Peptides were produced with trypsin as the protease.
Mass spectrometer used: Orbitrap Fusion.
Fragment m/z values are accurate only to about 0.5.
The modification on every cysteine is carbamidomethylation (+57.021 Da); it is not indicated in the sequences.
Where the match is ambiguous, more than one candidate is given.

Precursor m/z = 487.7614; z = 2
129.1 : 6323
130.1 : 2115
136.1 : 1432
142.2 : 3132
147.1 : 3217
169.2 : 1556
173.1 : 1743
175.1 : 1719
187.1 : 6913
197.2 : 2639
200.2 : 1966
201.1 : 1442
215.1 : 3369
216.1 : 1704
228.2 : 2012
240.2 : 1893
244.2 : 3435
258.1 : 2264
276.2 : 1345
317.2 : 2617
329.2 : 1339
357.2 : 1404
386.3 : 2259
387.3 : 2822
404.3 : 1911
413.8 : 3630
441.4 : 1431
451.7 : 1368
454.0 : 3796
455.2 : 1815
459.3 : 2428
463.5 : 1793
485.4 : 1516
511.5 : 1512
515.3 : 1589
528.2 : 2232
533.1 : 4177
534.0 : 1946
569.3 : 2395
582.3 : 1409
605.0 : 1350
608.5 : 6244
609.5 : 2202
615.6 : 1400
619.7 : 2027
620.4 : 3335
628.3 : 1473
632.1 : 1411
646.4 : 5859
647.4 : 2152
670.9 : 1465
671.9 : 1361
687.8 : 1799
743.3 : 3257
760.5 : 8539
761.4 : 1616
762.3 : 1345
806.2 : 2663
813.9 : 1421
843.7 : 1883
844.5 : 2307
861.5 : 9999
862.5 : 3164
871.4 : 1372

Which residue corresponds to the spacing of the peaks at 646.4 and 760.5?
Between the peaks lies a gap of 114.1, matching asparagine (N), for which the residue mass is 114.0.

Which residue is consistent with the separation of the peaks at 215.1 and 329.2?
The gap comes to 114.1. The residue that fits is asparagine (N), residue mass 114.0.

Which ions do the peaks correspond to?
129.1 is y1-H2O, 147.1 is y1, 187.1 is a2, 197.2 is b2-H2O, 215.1 is b2, 276.2 is y2, 329.2 is b3, 404.3 is y3, 533.1 is y4, 534.0 is y4 13C, 646.4 is y5, 647.4 is y5 13C, 760.5 is y6, 761.4 is y6 13C, 861.5 is y7, 862.5 is y7 13C

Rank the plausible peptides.
ITNLEQEK, very strong

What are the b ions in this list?
b2 and b3.

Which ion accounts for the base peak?
The signal at m/z 861.5 corresponds to y7, namely the last 7 residues (TNLEQEK), charge 1+.